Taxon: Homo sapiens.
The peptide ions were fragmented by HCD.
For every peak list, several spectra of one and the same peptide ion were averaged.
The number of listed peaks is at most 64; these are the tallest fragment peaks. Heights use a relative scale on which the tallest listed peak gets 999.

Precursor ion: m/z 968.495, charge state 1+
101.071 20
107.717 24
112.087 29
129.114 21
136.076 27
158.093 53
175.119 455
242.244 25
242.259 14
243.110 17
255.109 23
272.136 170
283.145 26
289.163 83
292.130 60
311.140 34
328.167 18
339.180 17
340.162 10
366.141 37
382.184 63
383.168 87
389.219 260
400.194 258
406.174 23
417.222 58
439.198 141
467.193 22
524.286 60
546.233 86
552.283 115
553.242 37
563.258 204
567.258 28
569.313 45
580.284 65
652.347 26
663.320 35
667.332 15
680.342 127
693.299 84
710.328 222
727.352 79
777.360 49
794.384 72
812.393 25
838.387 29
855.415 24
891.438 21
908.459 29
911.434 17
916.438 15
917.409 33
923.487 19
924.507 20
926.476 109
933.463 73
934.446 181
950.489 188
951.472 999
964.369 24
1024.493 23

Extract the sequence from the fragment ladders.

Precursor record: m/z 968.495 | charge 1+ | neutral mass 967.488 Da.

y ladder as read from the C-terminus, with water plus a proton (19.018) as the base:
y1 175.119: +156.101 = R
y2 289.163: +114.044 = N
y3 417.222: +128.059 = Q
y4 580.284: +163.062 = Y
y5 727.352: +147.068 = F
y6 855.415: +128.063 = Q
The gap from the last y ion to the whole peptide (MH+) is 113.08, which corresponds to L/I

Stepping through the b ions from the N-terminus, beginning from a proton (1.007):
b? 389.219: +388.212 = a gap (residues unknown)
b? 552.283: +163.064 = Y
b? 680.342: +128.059 = Q
b? 794.384: +114.042 = N
Last b -> MH+ - H2O (whole peptide): 156.10 = R

The match is LQFYQNR (calculated mass 967.488 Da). The mass differences alone cannot distinguish L from I.

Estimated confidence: 99%
Labelled peaks: imm. Q 101.071; imm. R-NH3 112.087; imm. R 129.114; imm. Y 136.076; y1 175.119; internal QN 243.110; internal FY-CO 283.145; y2 289.163; internal YQ 292.130; internal FY 311.140; b3 389.219; internal YQN 406.174; y3 417.222; internal QFY 439.198; a4 524.286; b4 552.283; internal FYQN 553.242; y4-NH3 563.258; internal QFYQ 567.258; y4 580.284; a5 652.347; b5-NH3 663.320; b5 680.342; y5-NH3 710.328; y5 727.352; b6-NH3 777.360; b6 794.384; y6-NH3 838.387; y6 855.415; parent-H2O 950.489; parent-NH3 951.472